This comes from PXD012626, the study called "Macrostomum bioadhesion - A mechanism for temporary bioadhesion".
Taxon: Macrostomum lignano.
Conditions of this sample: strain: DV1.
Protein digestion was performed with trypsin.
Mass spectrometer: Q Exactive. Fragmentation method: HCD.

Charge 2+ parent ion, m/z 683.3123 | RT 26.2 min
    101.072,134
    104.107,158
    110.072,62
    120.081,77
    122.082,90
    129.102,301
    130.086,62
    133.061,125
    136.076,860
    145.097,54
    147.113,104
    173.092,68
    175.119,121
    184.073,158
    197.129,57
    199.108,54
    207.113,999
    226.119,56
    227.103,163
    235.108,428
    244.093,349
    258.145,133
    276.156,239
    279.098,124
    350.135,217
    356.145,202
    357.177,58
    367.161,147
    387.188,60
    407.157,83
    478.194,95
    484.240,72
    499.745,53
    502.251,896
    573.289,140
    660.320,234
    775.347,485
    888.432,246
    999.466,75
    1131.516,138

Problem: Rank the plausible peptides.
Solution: AYDQIDSAPEEK
Confidence: very strong, 99%
Other candidates: n/a

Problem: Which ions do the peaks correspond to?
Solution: {"imm. Q": 101.07, "y1-H2O": 129.10, "y1-NH3": 130.09, "imm. Y": 136.08, "y1": 147.11, "internal PE-CO": 199.11, "a2": 207.11, "internal PE": 227.10, "b2": 235.11, "internal DQ": 244.09, "y2-H2O": 258.15, "y2": 276.16, "internal YD": 279.10, "b3": 350.14, "internal PEE": 356.15, "internal DQI": 357.18, "y3-H2O": 387.19, "internal YDQ": 407.16, "b4": 478.19, "y4-H2O": 484.24, "y9-H2O++": 499.75, "y4": 502.25, "y5": 573.29, "y6": 660.32, "y7": 775.35, "y8": 888.43, "y9-NH3": 999.47, "y10": 1131.52}

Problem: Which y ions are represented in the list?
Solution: y1, y2, y4, y5, y6, y7, y8 and y10.

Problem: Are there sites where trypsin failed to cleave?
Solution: No site was missed.